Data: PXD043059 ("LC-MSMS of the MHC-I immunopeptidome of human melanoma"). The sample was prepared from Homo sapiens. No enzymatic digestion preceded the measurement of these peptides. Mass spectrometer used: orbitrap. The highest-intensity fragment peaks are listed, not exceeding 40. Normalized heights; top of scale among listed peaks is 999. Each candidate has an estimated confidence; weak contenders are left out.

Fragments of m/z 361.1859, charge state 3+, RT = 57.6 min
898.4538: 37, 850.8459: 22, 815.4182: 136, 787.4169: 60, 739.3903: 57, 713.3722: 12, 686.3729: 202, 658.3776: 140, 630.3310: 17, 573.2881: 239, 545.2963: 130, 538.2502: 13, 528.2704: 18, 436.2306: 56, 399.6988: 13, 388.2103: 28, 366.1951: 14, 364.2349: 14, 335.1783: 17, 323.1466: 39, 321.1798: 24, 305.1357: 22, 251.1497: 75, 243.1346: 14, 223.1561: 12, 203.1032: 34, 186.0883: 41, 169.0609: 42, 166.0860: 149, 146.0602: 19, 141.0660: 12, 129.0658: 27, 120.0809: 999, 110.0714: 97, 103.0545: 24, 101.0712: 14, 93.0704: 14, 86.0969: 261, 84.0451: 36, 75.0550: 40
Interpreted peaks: y1 +F 166.0860; b2 +GQ 186.0883; b3 +H 323.1466; b4 +L 436.2306; b5 +H 573.2881; b6 +L 686.3729; b7 +E 815.4182; b2-NH3 169.0609; b3-H2O 305.1357; b6-NH3(2+) 335.1783; b7-NH3(2+) 399.6988; b8-H2O 898.4538; a5 545.2963; a6 658.3776; a7 787.4169; internal HL-CO 223.1561; internal LE 243.1346; internal HL 251.1497; internal LHL 364.2349; internal HLH 388.2103; imm. E-H2O 84.0451; imm. L/I 86.0969; imm. Q 101.0712; imm. H 110.0714; imm. F 120.0809
Peptide: GQHLHLETF
Chance of being right: 0.99
Mods: none
Molecular formula: C49H72N14O14
Precursor mass error: +0.6 ppm
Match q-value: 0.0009
Neutral mass: 1080.536 Da
Order taken from the database: G1-Q2